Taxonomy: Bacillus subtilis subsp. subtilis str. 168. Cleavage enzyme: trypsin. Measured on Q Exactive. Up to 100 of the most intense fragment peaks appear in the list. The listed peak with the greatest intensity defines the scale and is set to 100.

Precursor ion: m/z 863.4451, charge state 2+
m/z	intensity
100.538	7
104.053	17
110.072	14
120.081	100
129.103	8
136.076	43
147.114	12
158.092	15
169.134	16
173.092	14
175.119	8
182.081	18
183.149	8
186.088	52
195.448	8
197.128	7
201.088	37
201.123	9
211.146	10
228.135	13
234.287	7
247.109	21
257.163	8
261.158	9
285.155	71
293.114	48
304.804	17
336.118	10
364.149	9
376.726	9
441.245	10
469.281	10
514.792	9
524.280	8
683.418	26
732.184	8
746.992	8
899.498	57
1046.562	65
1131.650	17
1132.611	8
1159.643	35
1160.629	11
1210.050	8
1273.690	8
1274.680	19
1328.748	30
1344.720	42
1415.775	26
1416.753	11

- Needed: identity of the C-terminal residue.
  Tyrosine, written Y.

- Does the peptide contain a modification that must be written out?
  No, none.

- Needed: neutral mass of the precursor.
  First m/z − 1.00728, then × 2: 1724.876 Da.

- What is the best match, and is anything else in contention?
  1) RGLAATISEFINAAEY 99%

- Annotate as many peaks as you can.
  imm(F)	120.081
imm(Y)	136.076
internal NA-CO	158.092
internal AT	173.092
y1	182.081
internal NA	186.088
internal AE	201.088
internal IS	201.123
internal IN	228.135
internal FI	261.158
y2-H2O	293.114
y3-H2O	364.149
b8-H2O^2+	376.726
b9-H2O^2+	441.245
b5	469.281
b7	683.418
b9	899.498
b10	1046.562
a11	1131.650
b11	1159.643
b12	1273.690
b13	1344.720
b14	1415.775

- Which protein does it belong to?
  Protein AroA(G) (aroA, P39912), residues 232 to 247.